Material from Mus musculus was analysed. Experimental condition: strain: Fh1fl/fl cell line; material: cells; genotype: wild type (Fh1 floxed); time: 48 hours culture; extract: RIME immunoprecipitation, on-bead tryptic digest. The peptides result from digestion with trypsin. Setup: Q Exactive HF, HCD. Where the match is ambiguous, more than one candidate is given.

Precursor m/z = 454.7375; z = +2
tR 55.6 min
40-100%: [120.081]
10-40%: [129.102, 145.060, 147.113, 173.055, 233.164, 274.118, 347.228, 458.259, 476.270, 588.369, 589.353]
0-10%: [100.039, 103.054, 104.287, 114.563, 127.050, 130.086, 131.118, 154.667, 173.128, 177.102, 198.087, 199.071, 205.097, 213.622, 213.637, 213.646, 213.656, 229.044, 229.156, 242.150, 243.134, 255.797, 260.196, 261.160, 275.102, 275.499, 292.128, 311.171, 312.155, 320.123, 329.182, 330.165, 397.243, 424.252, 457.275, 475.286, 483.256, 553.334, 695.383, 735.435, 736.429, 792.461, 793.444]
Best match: N[+0.9840]GFIQ[+0.9840]SLK
Assignment confidence: more likely than not
Other contenders: N[+0.9840]GFIQSLK at M+1 (less likely)
Either deamidation, or the instrument picked a heavier isotope.
Measured neutral mass: 907.460 Da
Interpreted peaks, taking the likeliest candidate:
120.081: imm(F)
129.102: y1-H2O+
130.086: y1-NH3+
145.060: a2+
147.113: y1+
173.055: b2+
177.102: internal GF-CO
205.097: internal GF
233.164: internal FI-CO
243.134: internal IQ[+0.9840]
260.196: y2+
261.160: internal FI
292.128: a3+
312.155: internal IQ[+0.9840]S-H2O
320.123: b3+
330.165: internal IQ[+0.9840]S
347.228: y3+
458.259: y4-H2O+
476.270: y4+
589.353: y5+
736.429: y6+
793.444: y7+